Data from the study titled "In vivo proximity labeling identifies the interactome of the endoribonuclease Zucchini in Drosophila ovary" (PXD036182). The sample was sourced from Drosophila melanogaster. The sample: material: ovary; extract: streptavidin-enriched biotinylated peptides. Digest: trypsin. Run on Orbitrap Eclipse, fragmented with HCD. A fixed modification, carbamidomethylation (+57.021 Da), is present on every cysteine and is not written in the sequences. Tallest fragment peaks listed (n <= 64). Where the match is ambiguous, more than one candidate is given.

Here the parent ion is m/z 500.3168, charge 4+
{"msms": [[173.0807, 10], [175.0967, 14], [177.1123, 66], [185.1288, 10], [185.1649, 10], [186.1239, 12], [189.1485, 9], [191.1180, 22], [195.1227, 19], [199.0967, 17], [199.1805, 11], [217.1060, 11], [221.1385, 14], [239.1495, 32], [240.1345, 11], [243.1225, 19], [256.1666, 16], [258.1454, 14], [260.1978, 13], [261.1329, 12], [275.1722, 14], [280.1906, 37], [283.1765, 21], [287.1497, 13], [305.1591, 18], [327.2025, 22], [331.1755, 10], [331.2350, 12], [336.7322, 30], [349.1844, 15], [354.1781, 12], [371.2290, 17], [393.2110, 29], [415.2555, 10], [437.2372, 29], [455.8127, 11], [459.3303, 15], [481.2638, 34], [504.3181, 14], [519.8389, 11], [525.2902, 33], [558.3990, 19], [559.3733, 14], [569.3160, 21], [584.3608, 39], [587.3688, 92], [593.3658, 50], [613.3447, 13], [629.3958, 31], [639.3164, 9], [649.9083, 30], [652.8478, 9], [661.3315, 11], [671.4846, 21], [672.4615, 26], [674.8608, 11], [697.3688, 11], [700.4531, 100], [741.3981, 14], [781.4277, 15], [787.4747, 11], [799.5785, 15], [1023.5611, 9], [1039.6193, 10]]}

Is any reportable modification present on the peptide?
Negative.

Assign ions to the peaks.
mz,ion
185.1649,a2
260.1978,y2
331.2350,y3
455.8127,y8-NH3(2+)
459.3303,y4
519.8389,y9-H2O(2+)
558.3990,y5
559.3733,a5
584.3608,y10-H2O(2+)
587.3688,b5
593.3658,y10(2+)
649.9083,y11(2+)
671.4846,y6
672.4615,a6
700.4531,b6
799.5785,y7

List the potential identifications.
IVRAFLIEEQKIVKALK
Est. probability: 99%
Not ruled out: none found

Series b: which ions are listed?
b5 and b6.